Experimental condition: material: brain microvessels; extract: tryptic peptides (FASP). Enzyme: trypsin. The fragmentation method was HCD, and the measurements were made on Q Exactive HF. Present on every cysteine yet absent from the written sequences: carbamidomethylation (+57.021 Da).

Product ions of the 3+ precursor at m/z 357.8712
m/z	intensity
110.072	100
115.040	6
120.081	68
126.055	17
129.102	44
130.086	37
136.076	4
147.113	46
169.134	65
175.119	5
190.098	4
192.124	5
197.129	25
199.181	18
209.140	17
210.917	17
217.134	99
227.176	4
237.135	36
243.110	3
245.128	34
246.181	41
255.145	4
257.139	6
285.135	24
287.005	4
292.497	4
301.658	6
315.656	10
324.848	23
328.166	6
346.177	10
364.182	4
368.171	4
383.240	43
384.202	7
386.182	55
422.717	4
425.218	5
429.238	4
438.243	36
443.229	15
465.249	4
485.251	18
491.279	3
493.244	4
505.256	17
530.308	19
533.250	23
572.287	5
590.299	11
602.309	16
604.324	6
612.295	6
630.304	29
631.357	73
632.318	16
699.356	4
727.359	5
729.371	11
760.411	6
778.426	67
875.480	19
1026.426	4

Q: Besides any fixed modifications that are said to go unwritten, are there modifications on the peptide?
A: The answer is no.

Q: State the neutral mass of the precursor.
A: 1070.592 Da, from (m/z − 1.00728) × 3.

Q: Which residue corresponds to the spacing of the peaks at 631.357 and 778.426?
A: Between the peaks lies a gap of 147.069, matching phenylalanine (F), for which the residue mass is 147.068.

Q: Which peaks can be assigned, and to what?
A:
147.113  y1 +K
246.181  y2 +V
383.240  y3 +H
192.124  y3++
530.308  y4 +F
631.357  y5 +T
778.426  y6 +F
875.480  y7 +P
438.243  y7++
292.497  y7+++
324.848  y8+++ +P
197.129  b2 +VP
129.102  y1-H2O
130.086  y1-NH3
760.411  y6-H2O
429.238  y7-H2O++
169.134  a2
209.140  int HV-CO
217.134  int PF-CO
237.135  int HV
245.128  int PF
257.139  int FH-CO
285.135  int FH
328.166  int PFT-H2O
346.177  int PFT
368.171  int TFH-H2O
384.202  int FHV
386.182  int TFH
443.229  int PPFT
485.251  int TFHV
493.244  int PFTF
533.250  int FTFH
590.299  int PPFTF
630.304  int PFTFH
727.359  int PPFTFH
729.371  int PFTFHV
110.072  immonium H
120.081  immonium F

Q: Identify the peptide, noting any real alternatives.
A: VPPFTFHVK
Confidence: 0.99